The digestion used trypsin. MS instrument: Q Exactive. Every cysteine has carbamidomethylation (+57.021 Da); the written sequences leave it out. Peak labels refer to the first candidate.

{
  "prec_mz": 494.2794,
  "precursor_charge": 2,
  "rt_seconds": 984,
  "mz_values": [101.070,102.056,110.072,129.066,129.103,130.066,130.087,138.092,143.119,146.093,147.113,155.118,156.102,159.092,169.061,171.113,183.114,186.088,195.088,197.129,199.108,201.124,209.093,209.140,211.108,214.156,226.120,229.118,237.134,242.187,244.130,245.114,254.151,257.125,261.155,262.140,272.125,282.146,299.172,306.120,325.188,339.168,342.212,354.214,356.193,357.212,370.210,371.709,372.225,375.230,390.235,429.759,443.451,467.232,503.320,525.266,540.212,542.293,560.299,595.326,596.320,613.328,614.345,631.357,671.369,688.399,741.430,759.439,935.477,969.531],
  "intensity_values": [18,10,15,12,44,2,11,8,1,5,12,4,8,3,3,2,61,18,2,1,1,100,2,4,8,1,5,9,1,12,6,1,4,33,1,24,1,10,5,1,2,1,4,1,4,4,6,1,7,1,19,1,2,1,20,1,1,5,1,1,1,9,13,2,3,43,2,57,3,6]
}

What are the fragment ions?
y1 at 147.113, y2 at 262.140, y3 at 390.235, y4 at 503.320, y6 at 688.399, y7 at 759.439, y8 2+ at 429.759, b2 at 229.118, y1-H2O at 129.103, y1-NH3 at 130.087, y2-H2O at 244.130, y2-NH3 at 245.114, y3-H2O at 372.225, y5-NH3 at 614.345, y6-NH3 at 671.369, y7-H2O at 741.430, y7-NH3 2+ at 371.709, b2-H2O at 211.108, b3-H2O at 282.146, b4-H2O at 339.168, a1 at 102.056, a2 at 201.124, int. AG at 129.066, int. VA-CO at 143.119, int. VA at 171.113, int. GQ at 186.088, int. LK at 242.187, int. AGQ at 257.125, int. GQL at 299.172, int. VAGQ at 356.193, int. LKD at 357.212, int. AGQL at 370.210, immonium Q at 101.070

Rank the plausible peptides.
- EVAGQLKDK (99%)

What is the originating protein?
Putative 2-oxoacid-flavodoxin fused oxidoreductase:conserved protein 4Fe-4S cluster binding protein (ydbK, A0A0B7GX55, Treponema phagedenis), residues 906 to 914 (not unique: other genes encoding it, 1).

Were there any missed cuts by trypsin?
1, after K7.

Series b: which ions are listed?
b2.

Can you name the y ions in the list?
y1, y2, y3, y4, y6, y7 and y8.